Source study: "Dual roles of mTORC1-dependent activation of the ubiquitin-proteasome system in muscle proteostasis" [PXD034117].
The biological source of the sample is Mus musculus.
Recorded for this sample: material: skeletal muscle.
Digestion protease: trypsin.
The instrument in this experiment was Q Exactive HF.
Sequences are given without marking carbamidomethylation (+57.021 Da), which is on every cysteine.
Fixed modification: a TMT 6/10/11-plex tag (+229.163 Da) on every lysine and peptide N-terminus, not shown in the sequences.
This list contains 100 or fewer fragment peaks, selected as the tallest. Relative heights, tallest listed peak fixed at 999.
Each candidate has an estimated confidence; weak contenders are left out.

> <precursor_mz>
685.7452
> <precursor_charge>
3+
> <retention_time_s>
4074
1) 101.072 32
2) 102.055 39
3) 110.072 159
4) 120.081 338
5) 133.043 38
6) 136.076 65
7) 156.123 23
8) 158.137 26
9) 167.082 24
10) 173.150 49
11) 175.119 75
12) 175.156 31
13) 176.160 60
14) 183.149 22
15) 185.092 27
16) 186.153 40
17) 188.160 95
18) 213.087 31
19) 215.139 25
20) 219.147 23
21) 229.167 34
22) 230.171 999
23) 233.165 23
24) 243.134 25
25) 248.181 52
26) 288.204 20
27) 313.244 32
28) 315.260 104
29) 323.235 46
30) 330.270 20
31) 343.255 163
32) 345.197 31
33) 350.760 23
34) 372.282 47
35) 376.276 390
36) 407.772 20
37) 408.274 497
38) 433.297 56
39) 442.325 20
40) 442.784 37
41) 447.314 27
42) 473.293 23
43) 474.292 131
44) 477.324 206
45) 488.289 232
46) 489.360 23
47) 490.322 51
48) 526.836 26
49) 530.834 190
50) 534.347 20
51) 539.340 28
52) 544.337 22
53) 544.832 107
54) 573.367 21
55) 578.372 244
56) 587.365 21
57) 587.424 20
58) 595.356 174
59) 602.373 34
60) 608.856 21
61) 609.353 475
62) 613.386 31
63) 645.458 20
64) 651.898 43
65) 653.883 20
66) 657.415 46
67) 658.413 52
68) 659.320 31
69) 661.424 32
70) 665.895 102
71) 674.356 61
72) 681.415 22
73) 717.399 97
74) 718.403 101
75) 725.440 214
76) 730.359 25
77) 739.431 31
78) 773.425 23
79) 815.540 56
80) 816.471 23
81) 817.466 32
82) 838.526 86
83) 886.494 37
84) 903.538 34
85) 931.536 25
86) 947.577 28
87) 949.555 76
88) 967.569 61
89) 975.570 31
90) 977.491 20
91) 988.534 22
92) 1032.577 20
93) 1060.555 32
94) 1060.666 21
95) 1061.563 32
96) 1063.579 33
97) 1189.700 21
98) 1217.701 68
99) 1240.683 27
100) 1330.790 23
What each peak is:
376.28  y1 +K
477.32  y2 +T
578.37  y3 +T
725.44  y4 +F
838.53  y5 +L
967.57  y6 +E
1240.68  y8 +CI
343.26  b1 +L
350.76  b2++ +K
815.54  b3 +D
408.27  b3++
975.57  b4 +C
488.29  b4++
544.83  b5++ +I
1217.70  b6 +E
609.35  b6++
1330.79  b7 +L
665.90  b7++
739.43  b8++ +F
949.56  y6-H2O
315.26  a1
947.58  a4
1189.70  a6
215.14  IE-CO internal
243.13  IE internal
473.29  KD internal
102.06  immonium E
120.08  immonium F
133.04  immonium C(cam)
230.17  cleaved tag
Possible identities:
  LKDCIELFTTK: 0.99
Modified residues: only the fixed ones
Precursor error: +4.1 ppm
Share of listed intensity explained: 62%
Backbone bonds with an ion: 10 of 10
Precursor neutral mass: 2054.214 Da